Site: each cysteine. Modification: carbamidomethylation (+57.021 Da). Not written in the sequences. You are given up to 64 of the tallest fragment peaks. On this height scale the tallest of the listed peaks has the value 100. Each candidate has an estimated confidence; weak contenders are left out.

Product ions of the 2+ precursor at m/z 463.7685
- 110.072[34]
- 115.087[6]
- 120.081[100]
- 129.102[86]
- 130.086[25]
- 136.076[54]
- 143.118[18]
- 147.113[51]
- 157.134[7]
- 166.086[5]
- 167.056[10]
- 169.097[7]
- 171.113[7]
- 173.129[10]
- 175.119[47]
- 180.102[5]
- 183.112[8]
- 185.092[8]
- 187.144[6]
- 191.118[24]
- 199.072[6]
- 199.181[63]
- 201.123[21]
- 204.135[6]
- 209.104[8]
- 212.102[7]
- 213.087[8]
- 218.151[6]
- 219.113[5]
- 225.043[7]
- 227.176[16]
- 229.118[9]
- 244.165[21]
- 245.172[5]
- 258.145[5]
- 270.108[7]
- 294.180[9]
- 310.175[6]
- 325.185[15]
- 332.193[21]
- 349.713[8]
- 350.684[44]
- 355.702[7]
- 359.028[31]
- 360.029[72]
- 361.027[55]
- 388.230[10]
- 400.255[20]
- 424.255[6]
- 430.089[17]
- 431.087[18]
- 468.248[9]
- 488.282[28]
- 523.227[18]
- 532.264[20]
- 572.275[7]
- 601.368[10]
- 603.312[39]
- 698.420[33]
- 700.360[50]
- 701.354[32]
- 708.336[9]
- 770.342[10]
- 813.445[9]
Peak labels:
y1-H2O 129.102
a2 199.181
y1 147.113
y7 700.360
y7++ 350.684
y6 603.312
y5 488.282
y1-NH3 130.086
y2-NH3 201.123
y3 332.193
b2 227.176
y8 813.445
internal PDG 270.108
y2 218.151
What it could be:
1) ILPDGVNAK, probability 99%
Formula: C41H71N11O13; Calculated mass: 925.5233 Da; Precursor error: -0.9 ppm; Share of listed intensity explained: 35%; Backbone bonds with an ion: 7 of 8; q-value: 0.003; Observed mass: 925.522 Da; Order not fixed by the main ion series: G5-V6

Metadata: Origin (species): Solanum lycopersicum. Sample details: strain: Micro-Tom; material: stamens from 10 mm floral buds. Digested with trypsin. The data come from Q Exactive.